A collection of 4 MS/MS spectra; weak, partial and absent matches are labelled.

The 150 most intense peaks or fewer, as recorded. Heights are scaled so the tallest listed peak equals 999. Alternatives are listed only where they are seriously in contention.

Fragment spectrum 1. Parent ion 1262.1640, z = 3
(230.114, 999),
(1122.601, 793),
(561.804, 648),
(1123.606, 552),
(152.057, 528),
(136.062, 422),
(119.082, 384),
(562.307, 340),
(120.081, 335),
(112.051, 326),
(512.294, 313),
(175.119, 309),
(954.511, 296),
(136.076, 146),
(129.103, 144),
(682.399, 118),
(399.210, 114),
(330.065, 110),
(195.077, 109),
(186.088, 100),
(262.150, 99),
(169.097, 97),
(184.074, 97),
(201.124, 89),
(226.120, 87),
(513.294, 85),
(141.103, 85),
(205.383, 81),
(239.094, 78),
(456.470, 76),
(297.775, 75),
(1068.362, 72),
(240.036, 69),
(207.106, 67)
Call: TQVEDLDNS[+79.9663]S[+79.9663]DDESDIEAGDS[+79.9663]SLPAGSQAVIHSR
ID confidence: very low, 10%
Also possible: TQVEDLDNS[+79.9663]SDDES[+79.9663]DIEAGDS[+79.9663]SLPAGSQAVIHSR (very low, 5%); TQVEDLDNSS[+79.9663]DDES[+79.9663]DIEAGDS[+79.9663]SLPAGSQAVIHSR (very low, 5%); TQVEDLDNS[+79.9663]SDDESDIEAGDS[+79.9663]S[+79.9663]LPAGSQAVIHSR (very low, 5%); none of these (medium, 75%)
Localization is not certain.
Interpreted peaks for the first candidate: 141.103 -> internal-PA-CO, 169.097 -> internal-PA, 175.119 -> y1+, 201.124 -> internal-SL, 226.120 -> internal-PAG, 230.114 -> b2+, 262.150 -> y2+, 399.210 -> y3+, 512.294 -> y4+, 513.294 -> y4+ 13C, 561.804 -> y11++, 562.307 -> y11++ 13C, 682.399 -> y6+, 954.511 -> y9+, 1122.601 -> y11+, 1123.606 -> y11+ 13C

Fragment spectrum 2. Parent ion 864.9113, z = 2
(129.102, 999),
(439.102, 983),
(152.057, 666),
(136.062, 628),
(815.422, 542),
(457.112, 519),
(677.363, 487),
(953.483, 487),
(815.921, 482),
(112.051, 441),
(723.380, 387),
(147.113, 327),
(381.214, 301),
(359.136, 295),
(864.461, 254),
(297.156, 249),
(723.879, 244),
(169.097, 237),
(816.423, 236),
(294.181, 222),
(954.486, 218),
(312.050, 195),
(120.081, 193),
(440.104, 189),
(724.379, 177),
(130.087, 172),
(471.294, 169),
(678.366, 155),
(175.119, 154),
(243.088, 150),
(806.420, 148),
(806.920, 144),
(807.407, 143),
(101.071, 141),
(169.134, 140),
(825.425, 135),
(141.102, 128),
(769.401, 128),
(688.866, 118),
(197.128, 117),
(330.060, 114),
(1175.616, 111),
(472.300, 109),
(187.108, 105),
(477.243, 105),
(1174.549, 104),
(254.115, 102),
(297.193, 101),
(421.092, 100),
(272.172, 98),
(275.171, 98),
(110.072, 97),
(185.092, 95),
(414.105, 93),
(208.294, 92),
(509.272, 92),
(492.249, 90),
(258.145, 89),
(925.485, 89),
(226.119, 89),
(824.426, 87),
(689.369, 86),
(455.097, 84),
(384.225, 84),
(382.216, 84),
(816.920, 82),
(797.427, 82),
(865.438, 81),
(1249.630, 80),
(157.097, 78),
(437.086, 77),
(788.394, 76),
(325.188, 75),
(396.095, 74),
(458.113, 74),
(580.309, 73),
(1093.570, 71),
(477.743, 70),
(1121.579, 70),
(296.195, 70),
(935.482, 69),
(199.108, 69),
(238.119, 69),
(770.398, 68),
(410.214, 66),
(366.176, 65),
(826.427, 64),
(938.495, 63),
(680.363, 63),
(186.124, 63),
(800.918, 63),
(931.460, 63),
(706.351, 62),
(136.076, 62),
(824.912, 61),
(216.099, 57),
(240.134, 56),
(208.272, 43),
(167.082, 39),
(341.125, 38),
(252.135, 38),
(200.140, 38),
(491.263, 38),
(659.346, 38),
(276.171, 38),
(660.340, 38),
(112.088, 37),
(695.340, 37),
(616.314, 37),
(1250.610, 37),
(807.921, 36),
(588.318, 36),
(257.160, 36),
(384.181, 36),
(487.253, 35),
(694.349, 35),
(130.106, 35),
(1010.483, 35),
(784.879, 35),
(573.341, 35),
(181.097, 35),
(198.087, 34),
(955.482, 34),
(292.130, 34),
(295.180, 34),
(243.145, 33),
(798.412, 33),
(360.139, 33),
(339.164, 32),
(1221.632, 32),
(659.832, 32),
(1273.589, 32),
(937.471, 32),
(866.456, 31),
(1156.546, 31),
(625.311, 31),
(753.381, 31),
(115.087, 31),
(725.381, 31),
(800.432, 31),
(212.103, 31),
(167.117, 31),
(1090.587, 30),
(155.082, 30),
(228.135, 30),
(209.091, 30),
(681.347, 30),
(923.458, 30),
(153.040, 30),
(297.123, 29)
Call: SPS[+79.9663]RQSTVQPAQSFK picked at isotope +1
ID confidence: medium, 65%
Also possible: S[+79.9663]PSRQSTVQPAQSFK picked at isotope +1 (very low, 15%); SPSRQST[+79.9663]VQPAQSFK picked at isotope +1 (very low, 10%)
Localization is not certain.
Interpreted peaks for the first candidate: 101.071 -> imm. Q, 112.088 -> imm. R-NH3, 120.081 -> imm. F, 129.102 -> y1-H2O+, 130.087 -> y1-NH3+, 130.106 -> y1-H2O+ 13C, 147.113 -> y1+, 157.097 -> a2+, 167.082 -> b2-H2O+, 185.092 -> b2+, 254.115 -> b3-H3PO4+, 276.171 -> y2-H2O+, 294.181 -> y2+, 297.156 -> internal-QPA, 325.188 -> internal-VQP, 381.214 -> y3+, 382.216 -> y3+ 13C, 410.214 -> b4-H3PO4+, 477.243 -> b9-H3PO4++, 477.743 -> b9-H3PO4++ 13C, 491.263 -> y4-H2O+, 492.249 -> y4-NH3+, 509.272 -> y4+, 580.309 -> y5+, 625.311 -> b6-H3PO4+, 659.346 -> y6-H2O+, 660.340 -> y6-NH3+, 677.363 -> y6+, 678.366 -> y6+ 13C, 688.866 -> y12++, 689.369 -> y12++ 13C, 723.380 -> y13-H3PO4++, 723.879 -> y13-H3PO4++ 13C, 724.379 -> y13-H3PO4++ 13C2, 788.394 -> y7-NH3+, 815.422 -> precursor-H3PO4++, 815.921 -> precursor-H3PO4++ 13C, 816.423 -> precursor-H3PO4++ 13C2, 816.920 -> precursor-H3PO4++ 13C3, 825.425 -> b8-H3PO4+, 826.427 -> b8-H3PO4+ 13C, 953.483 -> b9-H3PO4+, 954.486 -> b9-H3PO4+ 13C, 955.482 -> b9-H3PO4+ 13C2, 1121.579 -> b11-H3PO4+, 1249.630 -> b12-H3PO4+

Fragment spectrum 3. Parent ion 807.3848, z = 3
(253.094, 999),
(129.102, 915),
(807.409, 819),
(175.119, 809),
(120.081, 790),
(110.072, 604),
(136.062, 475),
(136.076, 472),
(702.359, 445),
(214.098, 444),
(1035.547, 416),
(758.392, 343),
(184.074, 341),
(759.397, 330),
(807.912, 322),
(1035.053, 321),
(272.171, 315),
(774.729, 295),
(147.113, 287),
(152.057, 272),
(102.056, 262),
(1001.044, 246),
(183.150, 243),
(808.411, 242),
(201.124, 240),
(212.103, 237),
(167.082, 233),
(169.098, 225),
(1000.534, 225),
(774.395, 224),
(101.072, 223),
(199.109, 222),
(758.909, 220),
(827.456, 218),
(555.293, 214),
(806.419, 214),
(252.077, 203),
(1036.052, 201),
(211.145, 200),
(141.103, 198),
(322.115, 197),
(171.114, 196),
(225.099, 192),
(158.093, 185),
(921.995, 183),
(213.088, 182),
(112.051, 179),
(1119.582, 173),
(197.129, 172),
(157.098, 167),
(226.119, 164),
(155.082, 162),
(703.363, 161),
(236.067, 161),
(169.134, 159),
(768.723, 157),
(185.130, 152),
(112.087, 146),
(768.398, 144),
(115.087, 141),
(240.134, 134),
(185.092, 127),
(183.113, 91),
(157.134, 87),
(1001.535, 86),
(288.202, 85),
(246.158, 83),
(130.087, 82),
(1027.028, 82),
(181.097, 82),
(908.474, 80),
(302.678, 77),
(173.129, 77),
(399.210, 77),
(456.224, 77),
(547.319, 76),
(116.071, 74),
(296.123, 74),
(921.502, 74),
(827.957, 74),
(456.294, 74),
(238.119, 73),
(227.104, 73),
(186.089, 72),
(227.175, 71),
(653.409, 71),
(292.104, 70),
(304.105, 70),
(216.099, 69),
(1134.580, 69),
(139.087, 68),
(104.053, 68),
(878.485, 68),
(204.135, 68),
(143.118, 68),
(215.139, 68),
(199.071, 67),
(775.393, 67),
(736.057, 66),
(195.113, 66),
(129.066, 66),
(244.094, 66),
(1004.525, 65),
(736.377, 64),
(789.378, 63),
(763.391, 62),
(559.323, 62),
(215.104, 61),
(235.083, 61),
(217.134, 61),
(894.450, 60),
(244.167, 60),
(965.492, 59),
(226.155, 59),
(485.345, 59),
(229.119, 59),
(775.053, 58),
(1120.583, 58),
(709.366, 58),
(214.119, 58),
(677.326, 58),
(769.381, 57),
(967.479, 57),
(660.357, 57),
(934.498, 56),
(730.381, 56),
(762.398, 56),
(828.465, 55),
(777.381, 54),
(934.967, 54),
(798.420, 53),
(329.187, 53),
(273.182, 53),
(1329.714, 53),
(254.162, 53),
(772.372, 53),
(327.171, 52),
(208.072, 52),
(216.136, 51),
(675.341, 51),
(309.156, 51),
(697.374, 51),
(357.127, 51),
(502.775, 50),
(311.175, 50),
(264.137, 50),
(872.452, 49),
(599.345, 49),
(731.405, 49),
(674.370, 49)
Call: DHS[+79.9663]GTSTPARPIPTFNTPSSLR picked at isotope +1
ID confidence: fairly high, 85%
Also possible: none of these (very low, 15%)
Residues whose order the peaks leave open: D1-H2, G4-T5, S6-T7, P8-R10, P11-I12, P13-N16, P18-S20
Interpreted peaks: 110.072 -> imm. H, 112.087 -> imm. R-NH3, 120.081 -> imm. F, 158.093 -> y1-NH3+, 175.119 -> y1+, 225.099 -> a2+, 235.083 -> b2-H2O+, 253.094 -> b2+, 288.202 -> y2+, 322.115 -> b3-H3PO4+, 559.323 -> y5+, 660.357 -> y6+, 774.395 -> precursor-H3PO4+++, 774.729 -> precursor-H3PO4+++ 13C, 827.456 -> y15++, 827.957 -> y15++ 13C, 828.465 -> y15++ 13C2, 921.502 -> y17++, 1000.534 -> y19++, 1001.044 -> y19++ 13C, 1004.525 -> y9-H2O+, 1035.053 -> y20-H3PO4++, 1035.547 -> y20-H3PO4++ 13C, 1036.052 -> y20-H3PO4++ 13C2, 1119.582 -> y10+, 1120.583 -> y10+ 13C, 1329.714 -> y12+

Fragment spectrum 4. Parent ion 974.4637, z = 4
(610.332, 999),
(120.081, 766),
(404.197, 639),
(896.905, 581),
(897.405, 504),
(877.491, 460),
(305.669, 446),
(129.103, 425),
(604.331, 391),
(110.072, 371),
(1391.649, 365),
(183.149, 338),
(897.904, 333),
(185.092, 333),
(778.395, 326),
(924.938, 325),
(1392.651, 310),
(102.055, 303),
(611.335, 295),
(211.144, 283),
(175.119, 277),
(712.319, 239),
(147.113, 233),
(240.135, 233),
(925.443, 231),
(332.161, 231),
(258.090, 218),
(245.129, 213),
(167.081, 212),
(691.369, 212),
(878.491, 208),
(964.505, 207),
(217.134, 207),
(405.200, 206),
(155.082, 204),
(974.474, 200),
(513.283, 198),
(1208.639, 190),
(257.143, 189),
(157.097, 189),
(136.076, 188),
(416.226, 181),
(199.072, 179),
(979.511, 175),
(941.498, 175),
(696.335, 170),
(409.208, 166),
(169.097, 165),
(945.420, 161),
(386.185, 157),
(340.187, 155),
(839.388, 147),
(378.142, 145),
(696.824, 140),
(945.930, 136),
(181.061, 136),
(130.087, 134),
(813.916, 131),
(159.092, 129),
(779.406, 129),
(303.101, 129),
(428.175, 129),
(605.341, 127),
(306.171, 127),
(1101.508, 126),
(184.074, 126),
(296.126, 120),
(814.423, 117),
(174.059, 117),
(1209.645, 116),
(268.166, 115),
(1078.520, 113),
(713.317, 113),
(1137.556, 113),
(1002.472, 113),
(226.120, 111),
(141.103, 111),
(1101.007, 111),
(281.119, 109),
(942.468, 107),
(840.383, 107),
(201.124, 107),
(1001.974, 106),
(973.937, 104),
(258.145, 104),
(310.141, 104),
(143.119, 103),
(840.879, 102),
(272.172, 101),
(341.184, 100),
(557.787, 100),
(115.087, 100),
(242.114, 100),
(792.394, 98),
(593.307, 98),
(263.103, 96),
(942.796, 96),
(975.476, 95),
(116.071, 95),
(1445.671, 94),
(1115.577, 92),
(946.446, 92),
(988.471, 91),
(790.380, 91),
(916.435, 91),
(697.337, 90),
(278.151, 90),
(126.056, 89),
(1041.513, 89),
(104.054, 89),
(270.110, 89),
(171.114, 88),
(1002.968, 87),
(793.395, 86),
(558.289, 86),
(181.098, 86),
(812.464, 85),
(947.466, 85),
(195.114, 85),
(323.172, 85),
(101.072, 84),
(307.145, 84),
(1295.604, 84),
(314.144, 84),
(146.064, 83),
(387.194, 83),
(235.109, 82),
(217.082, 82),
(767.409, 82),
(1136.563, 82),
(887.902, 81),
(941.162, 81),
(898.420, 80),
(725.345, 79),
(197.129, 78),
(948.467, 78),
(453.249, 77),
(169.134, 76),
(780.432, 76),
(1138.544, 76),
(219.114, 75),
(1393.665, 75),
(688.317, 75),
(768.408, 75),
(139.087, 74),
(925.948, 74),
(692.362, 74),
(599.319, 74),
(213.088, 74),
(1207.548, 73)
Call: IPSPNY[+79.9663]FGLSVDHAVDPLESAVLPSENWSSPSSSVK picked at isotope +2
ID confidence: low, 55%
Also possible: IPS[+79.9663]PNYFGLSVDHAVDPLESAVLPSENWSSPSSSVK picked at isotope +2 (very low, 30%); none of these (very low, 15%)
Localization is not certain.
Interpreted peaks for the first candidate: 102.055 -> imm. E, 110.072 -> imm. H, 120.081 -> imm. F, 129.103 -> y1-H2O+, 130.087 -> y1-NH3+, 136.076 -> imm. Y, 147.113 -> y1+, 159.092 -> imm. W, 183.149 -> a2+, 211.144 -> b2+, 240.135 -> internal-GLS-H2O, 258.145 -> internal-GLS, 340.187 -> internal-PLE, 604.331 -> y6+, 691.369 -> y7+, 696.335 -> y13++, 778.395 -> y8+, 839.388 -> b15++, 887.902 -> b16-H2O++, 896.905 -> b16++, 897.405 -> b16++ 13C, 897.904 -> b16++ 13C2, 945.420 -> b17++, 945.930 -> b17++ 13C, 1001.974 -> b18++, 1002.472 -> b18++ 13C, 1002.968 -> b18++ 13C2, 1078.520 -> y10+, 1101.007 -> b20-H2O++, 1101.508 -> b20-H2O++ 13C, 1207.548 -> y11+, 1391.649 -> y13+, 1392.651 -> y13+ 13C, 1393.665 -> y13+ 13C2

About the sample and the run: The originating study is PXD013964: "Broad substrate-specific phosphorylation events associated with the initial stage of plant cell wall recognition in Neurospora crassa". The sample was obtained from Neurospora crassa. Proteins were proteolysed with trypsin. The data come from Q Exactive.